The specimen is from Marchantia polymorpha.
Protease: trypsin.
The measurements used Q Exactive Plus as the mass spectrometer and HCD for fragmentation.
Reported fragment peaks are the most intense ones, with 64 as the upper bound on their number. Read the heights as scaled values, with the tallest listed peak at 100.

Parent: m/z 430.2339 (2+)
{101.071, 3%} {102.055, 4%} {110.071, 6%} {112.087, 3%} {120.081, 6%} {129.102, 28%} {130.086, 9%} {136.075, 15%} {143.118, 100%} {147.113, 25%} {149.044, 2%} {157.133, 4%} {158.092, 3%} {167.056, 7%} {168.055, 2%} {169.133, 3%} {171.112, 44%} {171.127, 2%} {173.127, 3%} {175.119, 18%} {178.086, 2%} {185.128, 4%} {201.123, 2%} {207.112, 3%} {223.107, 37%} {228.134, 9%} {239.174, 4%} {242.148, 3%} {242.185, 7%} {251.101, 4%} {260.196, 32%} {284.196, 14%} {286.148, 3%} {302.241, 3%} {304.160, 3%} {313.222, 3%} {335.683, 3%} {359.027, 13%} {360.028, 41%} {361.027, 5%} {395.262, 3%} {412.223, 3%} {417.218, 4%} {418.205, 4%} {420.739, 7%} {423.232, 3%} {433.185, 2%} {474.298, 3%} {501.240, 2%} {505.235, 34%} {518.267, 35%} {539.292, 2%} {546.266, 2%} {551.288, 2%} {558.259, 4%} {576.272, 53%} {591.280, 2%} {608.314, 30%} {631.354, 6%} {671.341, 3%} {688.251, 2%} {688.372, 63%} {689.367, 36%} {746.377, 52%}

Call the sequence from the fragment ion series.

The precursor appears at m/z 430.2339 with charge 2+; its neutral mass is 858.453 Da.

y ladder, read from the C-terminal end, beginning with water plus a proton (19.018):
y1 175.119: +156.101 = R
y2 304.160: +129.041 = E
y3 418.205: +114.045 = N
y4 505.235: +87.030 = S
y5 576.272: +71.037 = A
y7 746.377: +170.105 = possibly A + V, or G + L/I
Gap between the last y ion and the whole peptide (MH+): 113.08 = L/I

For the b series, read from the N-terminus and start from a proton (1.007):
b2 171.112: +170.105 = possibly A + V, or G + L/I
b3 284.196: +113.084 = L/I

Given the precursor mass, the b ion at 171.112 and the y ion at 746.377 break bonds that are 57.02 apart: G

The peptide that matches is LGLASNER, with a calculated mass of 858.456 Da. The steps do not tell L from I, so the letters chosen there are not shown by the ladders.

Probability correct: 99%
Identified fragments: 102.055 immonium E; 112.087 immonium R-NH3; 143.118 a2+; 157.133 int. LA-CO; 158.092 y1-NH3+; 171.112 b2+; 175.119 y1+; 185.128 int. LA; 242.148 int. GLA; 284.196 b3+; 286.148 y2-H2O+; 304.160 y2+; 418.205 y3+; 505.235 y4+; 558.259 y5-H2O+; 576.272 y5+; 671.341 y6-H2O+; 746.377 y7+
Probable co-eluting peptide: GIGITNQR [z=2] - 228.134 b3+; 417.218 y3+; 518.267 y4+; 631.354 y5+; 688.372 y6+